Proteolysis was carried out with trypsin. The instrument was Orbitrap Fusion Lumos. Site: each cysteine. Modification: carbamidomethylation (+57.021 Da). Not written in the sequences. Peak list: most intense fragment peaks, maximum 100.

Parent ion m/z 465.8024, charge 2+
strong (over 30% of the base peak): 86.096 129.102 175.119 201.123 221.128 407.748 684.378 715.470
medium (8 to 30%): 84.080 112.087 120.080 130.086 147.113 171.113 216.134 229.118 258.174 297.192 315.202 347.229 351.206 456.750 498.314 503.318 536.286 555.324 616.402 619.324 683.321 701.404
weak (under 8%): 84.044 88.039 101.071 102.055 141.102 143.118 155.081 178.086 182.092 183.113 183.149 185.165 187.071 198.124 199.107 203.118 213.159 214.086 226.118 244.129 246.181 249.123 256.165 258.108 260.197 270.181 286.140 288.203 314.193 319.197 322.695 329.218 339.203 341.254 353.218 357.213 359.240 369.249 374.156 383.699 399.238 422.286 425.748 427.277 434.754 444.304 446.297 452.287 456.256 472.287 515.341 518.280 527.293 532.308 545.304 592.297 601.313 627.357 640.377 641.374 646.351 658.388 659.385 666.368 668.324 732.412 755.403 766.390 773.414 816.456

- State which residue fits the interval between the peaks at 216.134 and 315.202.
  The separation is 99.068, consistent with valine (V) at residue mass 99.068.

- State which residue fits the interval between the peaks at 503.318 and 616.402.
  The step is 113.084; leucine or isoleucine (L/I) has residue mass 113.084 and matches it.

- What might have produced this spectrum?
  SKVIGVSLK
Probability correct: 0.99

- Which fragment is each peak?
  129.10 = y1-H2O, 86.10 = L/I immonium, 715.47 = y7, 616.40 = y6, 216.13 = b2, 503.32 = y5, 147.11 = y1, 347.23 = y3, 315.20 = b3, 84.08 = K-NH3 immonium, 130.09 = y1-NH3, 297.19 = b3-H2O, 260.20 = y2, 357.21 = int(IGVS), 198.12 = b2-H2O, 270.18 = int(VIG), 199.11 = b2-NH3, 341.25 = int(KVI), 244.13 = int(GVS), 446.30 = y4, 369.25 = int(VIGV), 329.22 = y3-H2O, 422.29 = y8^2, 226.12 = int(GVS-H2O)
Probable second peptide in the scan: DLGEALRR (2+), giving 175.12 = y1, 229.12 = b2, 286.14 = b3, 444.30 = y3, 515.34 = y4, 701.40 = y6, 755.40 = b7